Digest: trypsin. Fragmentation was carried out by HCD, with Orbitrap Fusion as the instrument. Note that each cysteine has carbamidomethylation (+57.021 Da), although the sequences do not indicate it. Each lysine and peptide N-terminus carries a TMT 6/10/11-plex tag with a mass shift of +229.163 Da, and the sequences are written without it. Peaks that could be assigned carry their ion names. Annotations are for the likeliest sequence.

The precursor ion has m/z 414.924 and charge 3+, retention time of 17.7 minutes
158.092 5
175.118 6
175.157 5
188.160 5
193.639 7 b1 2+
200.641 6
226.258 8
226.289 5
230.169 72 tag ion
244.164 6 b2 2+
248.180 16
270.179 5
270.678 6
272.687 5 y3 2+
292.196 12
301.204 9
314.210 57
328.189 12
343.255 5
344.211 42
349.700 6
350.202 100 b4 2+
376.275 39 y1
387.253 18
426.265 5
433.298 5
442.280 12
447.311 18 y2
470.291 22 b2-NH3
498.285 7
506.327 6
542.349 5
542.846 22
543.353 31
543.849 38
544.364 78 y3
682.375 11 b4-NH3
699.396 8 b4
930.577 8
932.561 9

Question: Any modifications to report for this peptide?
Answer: No modification to report.

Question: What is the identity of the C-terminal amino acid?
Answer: K (lysine).

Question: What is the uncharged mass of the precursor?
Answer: Neutral mass = 3 × (m/z − 1.00728) = 1241.750 Da.

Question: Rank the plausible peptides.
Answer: RTPDPAK
ID confidence: 98%
Alternatives: none

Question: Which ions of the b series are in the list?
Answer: b1, b2 and b4.

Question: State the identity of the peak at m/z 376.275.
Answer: The ion at m/z 376.275 is y1, corresponding to the last residue (K), charge 1+.

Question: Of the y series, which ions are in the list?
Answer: y1, y2 and y3.

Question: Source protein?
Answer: UPF0690 protein C1orf52 (C1orf52, Q8N6N3), residues 37 to 43.